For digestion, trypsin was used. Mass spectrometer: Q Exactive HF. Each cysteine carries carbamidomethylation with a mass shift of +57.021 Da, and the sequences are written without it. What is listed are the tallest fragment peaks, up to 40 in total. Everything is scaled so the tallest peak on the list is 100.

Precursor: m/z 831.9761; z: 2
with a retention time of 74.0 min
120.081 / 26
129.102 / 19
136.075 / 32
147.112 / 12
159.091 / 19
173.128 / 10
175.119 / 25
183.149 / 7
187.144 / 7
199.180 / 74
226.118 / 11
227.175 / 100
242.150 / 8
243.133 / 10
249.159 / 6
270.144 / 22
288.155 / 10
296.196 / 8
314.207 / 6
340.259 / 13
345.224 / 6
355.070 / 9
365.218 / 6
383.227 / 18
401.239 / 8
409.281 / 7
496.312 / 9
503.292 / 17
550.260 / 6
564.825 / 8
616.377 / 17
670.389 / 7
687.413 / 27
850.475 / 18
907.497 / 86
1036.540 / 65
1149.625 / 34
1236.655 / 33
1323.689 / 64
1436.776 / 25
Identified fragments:
* 227.175 = b2
* 907.497 = y8
* 199.180 = a2
* 1036.540 = y9
* 1323.689 = y12
* 1149.625 = y10
* 1236.655 = y11
* 136.075 = immonium Y
* 687.413 = y6
* 175.119 = y1
* 1436.776 = y13
* 270.144 = int. LSS-H2O
* 850.475 = y7
* 503.292 = y4
* 616.377 = y5
* 340.259 = b3
* 243.133 = int. LE
* 288.155 = int. LSS
* 496.312 = b5-H2O
* 296.196 = int. LLS-H2O
* 401.239 = int. LLSS
* 670.389 = y6-NH3
* 409.281 = b4-H2O
* 314.207 = int. LLS
Plausible peptides:
1. ILLSSLEGYAINTIR (high, 99%)
Elemental formula: C75H127N19O23
Monoisotopic mass: 1661.9352 Da
Error: +1.5 ppm
Explained intensity: 80%
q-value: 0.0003
Measured neutral mass: 1661.938 Da